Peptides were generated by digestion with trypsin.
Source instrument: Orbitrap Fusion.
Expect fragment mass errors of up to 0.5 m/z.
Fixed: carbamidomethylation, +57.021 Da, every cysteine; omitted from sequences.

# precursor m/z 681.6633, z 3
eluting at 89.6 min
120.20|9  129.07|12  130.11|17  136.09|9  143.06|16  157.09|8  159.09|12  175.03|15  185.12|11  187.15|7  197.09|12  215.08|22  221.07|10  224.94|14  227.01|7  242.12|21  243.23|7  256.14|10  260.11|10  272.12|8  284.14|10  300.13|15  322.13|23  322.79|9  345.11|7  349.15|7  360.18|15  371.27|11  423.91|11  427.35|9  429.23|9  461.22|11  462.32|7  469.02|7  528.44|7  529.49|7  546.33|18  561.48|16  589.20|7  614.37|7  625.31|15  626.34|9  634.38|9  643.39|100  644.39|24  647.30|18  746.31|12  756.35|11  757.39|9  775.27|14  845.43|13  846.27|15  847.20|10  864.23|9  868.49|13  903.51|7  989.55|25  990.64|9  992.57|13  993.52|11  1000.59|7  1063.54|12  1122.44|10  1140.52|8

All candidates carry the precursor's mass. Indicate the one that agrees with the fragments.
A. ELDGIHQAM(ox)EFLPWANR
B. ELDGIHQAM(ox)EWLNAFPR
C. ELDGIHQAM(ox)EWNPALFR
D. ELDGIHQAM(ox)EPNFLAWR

It is A, ELDGIHQAM(ox)EFLPWANR.

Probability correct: 99%
Annotation: {"120.20": "immonium F", "157.09": "y_1-H2O", "159.09": "immonium W", "175.03": "y_1", "215.08": "a_2", "272.12": "y_2-NH3", "360.18": "y_3", "423.91": "b_8-H2O²⁺", "546.33": "y_4", "625.31": "y_5-H2O", "643.39": "y_5", "647.30": "b_6-H2O", "756.35": "y_6", "903.51": "y_7", "1140.52": "b_10"}